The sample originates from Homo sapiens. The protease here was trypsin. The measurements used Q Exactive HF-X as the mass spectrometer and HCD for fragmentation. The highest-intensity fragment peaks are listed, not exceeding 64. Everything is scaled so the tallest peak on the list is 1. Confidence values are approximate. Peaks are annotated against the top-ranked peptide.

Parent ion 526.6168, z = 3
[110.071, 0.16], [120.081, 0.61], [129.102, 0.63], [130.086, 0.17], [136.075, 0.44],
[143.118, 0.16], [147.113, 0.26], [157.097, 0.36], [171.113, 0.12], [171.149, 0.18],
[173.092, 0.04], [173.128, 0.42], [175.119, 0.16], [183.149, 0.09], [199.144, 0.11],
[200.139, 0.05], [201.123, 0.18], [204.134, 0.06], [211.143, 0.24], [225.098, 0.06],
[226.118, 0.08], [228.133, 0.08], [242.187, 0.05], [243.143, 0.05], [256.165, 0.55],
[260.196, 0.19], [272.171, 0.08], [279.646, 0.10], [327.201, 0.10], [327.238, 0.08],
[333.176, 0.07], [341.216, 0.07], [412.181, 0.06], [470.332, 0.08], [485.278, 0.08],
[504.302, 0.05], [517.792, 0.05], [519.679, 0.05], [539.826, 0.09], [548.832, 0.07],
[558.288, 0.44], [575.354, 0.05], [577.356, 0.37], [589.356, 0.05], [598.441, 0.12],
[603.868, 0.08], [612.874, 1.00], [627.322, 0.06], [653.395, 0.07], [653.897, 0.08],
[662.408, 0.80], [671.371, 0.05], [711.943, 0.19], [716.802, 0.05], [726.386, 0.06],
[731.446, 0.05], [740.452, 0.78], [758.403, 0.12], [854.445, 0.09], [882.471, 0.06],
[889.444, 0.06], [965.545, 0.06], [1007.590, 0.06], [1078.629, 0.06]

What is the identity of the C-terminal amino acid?
K, lysine.

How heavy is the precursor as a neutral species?
Applying (m/z − 1.00728) × 3 yields 1576.829 Da.

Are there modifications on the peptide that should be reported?
None to report.

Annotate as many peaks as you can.
129.102 is y1-H2O, 130.086 is y1-NH3, 136.075 is imm Y, 143.118 is a2, 147.113 is y1, 171.113 is b2, 279.646 is y5++, 333.176 is y3, 558.288 is y5, 671.371 is y6, 758.403 is y7, 889.444 is y8

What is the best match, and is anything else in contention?
GIKQVYMSLPQGEK
Match confidence: 0.99

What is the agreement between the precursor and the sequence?
That is an error of +0.2 ppm, since the calculated m/z is 526.6167.

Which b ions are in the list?
b2.

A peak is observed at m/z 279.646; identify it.
What appears at m/z 279.646 is y5++, namely the last 5 residues (PQGEK), charge 2+.

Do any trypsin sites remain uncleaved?
Number missed: 1, directly after K3.